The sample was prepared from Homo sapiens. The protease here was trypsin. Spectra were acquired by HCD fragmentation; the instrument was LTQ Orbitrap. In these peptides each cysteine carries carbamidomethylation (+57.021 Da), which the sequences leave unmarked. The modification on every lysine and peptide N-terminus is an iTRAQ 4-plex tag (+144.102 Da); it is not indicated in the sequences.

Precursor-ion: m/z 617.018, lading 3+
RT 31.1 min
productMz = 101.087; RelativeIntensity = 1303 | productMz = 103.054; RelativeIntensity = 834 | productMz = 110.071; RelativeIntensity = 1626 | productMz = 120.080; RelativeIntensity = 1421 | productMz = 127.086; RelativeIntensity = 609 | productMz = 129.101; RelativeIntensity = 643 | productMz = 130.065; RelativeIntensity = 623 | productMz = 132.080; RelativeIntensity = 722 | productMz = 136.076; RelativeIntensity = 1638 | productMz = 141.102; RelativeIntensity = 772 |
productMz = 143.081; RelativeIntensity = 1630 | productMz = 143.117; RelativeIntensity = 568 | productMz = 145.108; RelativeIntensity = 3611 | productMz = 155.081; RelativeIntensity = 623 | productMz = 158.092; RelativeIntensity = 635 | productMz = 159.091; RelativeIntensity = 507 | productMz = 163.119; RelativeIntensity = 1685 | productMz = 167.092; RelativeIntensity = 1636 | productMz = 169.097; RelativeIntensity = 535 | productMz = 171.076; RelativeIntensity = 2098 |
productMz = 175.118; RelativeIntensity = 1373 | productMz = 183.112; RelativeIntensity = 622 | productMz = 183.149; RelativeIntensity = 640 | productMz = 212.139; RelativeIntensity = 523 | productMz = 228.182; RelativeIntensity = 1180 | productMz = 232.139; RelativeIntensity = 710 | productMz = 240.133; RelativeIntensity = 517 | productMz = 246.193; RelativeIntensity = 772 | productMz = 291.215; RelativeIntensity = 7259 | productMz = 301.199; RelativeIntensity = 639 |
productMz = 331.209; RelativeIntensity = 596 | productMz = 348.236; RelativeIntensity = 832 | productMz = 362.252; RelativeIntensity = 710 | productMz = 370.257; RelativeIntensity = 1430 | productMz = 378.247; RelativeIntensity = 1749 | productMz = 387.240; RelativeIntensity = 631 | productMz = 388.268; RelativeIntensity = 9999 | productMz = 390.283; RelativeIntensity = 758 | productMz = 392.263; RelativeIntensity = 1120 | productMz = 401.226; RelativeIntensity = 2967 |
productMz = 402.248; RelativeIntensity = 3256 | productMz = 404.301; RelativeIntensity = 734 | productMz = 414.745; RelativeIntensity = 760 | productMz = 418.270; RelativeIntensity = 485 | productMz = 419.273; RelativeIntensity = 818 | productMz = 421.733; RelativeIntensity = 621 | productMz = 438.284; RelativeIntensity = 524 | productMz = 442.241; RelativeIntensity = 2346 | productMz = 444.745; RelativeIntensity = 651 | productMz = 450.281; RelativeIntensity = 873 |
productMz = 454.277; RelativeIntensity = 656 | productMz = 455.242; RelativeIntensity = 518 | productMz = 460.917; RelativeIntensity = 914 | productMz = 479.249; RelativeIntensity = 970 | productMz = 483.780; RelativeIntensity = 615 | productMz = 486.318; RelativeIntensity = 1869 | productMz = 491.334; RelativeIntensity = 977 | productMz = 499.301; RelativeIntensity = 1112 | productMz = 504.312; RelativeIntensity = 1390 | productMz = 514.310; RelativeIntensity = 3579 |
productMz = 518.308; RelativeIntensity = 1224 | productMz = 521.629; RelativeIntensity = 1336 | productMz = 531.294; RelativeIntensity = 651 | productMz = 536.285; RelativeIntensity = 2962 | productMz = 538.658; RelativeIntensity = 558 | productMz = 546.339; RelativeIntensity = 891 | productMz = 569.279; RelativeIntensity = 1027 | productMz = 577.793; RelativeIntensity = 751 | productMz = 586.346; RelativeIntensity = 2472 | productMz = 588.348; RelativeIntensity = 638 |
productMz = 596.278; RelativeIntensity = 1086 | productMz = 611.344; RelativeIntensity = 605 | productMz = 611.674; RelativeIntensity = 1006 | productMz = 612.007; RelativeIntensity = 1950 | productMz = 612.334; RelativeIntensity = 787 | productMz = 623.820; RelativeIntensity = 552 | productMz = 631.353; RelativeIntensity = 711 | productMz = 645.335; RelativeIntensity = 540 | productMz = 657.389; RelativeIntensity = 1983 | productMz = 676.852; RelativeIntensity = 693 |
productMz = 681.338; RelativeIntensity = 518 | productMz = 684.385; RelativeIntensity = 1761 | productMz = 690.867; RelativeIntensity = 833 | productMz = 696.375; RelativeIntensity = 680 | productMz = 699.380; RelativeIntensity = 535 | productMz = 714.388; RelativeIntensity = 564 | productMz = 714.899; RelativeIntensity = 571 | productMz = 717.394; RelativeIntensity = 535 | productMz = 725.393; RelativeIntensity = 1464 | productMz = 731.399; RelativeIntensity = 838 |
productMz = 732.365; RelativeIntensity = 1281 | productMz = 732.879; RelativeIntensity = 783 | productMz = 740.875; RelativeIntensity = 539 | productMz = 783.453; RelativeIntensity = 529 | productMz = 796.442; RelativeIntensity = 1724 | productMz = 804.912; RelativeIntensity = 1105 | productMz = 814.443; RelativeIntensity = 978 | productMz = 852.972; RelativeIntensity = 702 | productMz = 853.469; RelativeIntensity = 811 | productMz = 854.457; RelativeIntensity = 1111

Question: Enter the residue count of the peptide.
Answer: 12 amino acid residues.

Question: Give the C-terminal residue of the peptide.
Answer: Lysine, written K.

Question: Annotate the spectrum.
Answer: 291.215 -> y1; 388.268 -> y2; 588.348 -> y4; 717.394 -> y5; 814.443 -> y6; 657.389 -> y9(2+); 714.899 -> y10(2+); 796.442 -> y11(2+); 531.294 -> y11(3+); 536.285 -> b3; 518.308 -> b6(2+); 631.353 -> b8(2+); 731.399 -> b10(2+); 370.257 -> y2-H2O; 499.301 -> y3-H2O; 699.380 -> y5-H2O; 611.344 -> parent-NH3(3+); 136.076 -> imm Y; 145.108 -> tag ion; 611.674 -> parent-NH3(3+) M+1; 612.007 -> parent-NH3(3+) M+2

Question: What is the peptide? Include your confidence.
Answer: IYDLNKPEAEPK (confidence 99%)